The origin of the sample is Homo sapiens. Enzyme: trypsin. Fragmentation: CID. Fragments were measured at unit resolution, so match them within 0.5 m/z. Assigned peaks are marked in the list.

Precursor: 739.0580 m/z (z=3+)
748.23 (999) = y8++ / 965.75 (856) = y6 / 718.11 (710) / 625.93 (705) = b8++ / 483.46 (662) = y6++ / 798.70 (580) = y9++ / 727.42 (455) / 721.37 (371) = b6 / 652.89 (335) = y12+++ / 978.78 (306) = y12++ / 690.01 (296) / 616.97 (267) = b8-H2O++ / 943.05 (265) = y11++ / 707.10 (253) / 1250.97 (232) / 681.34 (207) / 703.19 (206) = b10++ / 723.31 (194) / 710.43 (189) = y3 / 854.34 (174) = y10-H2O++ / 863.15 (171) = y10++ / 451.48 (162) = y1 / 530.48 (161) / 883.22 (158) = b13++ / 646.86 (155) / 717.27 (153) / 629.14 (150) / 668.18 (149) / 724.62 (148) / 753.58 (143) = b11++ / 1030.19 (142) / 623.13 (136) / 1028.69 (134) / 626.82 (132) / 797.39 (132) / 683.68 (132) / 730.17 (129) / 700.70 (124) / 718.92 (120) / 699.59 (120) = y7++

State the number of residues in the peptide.
The peptide is 14 residues long.

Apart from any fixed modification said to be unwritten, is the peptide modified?
Yes, namely carbamidomethylation on C1, carbamidomethylation on C4, a TMTpro tag on K8, carbamidomethylation on C12 and a TMTpro tag on K14.

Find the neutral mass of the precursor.
2214.152 Da, i.e. (m/z − 1.00728) × 3.

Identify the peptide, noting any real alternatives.
1. C(+57.02)VAC(+57.02)ETPK(+304.21)PGTC(+57.02)VK(+304.21) (prob. 99%)

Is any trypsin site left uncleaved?
None.

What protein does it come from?
Nuclear pore complex protein Nup153 (NUP153, P49790), residues 742 to 755.